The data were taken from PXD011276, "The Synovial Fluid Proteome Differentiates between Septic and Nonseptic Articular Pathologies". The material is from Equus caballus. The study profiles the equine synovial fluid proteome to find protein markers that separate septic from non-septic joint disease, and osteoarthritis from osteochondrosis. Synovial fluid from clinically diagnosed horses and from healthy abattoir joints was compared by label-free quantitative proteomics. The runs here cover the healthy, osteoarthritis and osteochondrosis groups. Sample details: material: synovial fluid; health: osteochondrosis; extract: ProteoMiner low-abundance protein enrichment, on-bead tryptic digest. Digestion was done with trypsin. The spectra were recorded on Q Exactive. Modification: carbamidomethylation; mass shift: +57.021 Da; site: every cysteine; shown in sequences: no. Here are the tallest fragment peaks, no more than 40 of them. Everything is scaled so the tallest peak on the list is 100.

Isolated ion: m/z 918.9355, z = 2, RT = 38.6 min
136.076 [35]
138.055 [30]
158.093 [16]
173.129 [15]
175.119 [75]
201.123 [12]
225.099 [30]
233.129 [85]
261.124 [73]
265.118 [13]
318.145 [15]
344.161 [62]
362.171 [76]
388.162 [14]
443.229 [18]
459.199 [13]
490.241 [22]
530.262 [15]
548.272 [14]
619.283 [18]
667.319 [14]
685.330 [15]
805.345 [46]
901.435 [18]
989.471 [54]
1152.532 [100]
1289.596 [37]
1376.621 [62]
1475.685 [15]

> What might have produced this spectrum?
1. PYTVSHYAIGEEWER: 0.99

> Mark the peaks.
y9 1152.532, a2 233.129, b3 362.171, y1 175.119, b2 261.124, b3-H2O 344.161, y11 1376.621, y8 989.471, y6 805.345, y10 1289.596, imm Y 136.076, internal SH 225.099, y3 490.241, y4 619.283, b4-H2O 443.229, y1-NH3 158.093, b5-H2O 530.262, y12 1475.685, internal TV-CO 173.129, b6 685.330, b6-H2O 667.319, internal SHY 388.162, b5 548.272, internal SHYA 459.199, internal YT 265.118, internal TV 201.123